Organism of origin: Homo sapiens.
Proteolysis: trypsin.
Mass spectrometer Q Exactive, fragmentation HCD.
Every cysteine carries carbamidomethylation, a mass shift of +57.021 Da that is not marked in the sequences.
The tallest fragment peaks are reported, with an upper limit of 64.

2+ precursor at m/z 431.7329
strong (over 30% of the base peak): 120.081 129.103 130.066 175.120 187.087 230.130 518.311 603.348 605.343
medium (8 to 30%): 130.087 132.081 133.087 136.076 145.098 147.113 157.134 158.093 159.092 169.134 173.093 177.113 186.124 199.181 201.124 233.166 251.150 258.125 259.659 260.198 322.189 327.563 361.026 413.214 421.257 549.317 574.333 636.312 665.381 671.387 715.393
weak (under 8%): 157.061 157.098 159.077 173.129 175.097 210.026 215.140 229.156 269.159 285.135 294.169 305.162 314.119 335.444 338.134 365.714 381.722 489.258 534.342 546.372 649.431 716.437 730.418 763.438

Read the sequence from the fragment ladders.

The precursor at m/z 431.7329, charge 2+, has a neutral mass of 861.451 Da.

The y ladder begins at 19.018 (water plus a proton) and is read from the C-terminus:
y1 175.120: +156.102 = R
y2 322.189: +147.069 = F
y3 421.257: +99.068 = V
y4 518.311: +97.054 = P
y5 605.343: +87.032 = S
Taking the last y ion from MH+ leaves 257.12 = a gap that could be A + W, or E + Q

The steps fix (257.12 Da)SPVFR, where a mass stands for residues that they leave open.

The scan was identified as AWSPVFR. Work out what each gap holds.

Gap 257.12 -> AW (257.116)
Whole peptide: calculated 861.450 Da, measured 861.451.

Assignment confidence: secure
Peak assignments:
120.08  imm. F
158.09  y1-NH3+
159.09  imm. W
175.12  y1+
230.13  a2+
258.13  b2+
259.66  y4++
294.17  y5-H2O++
305.16  y2-NH3+
322.19  y2+
421.26  y3+
518.31  y4+
605.34  y5+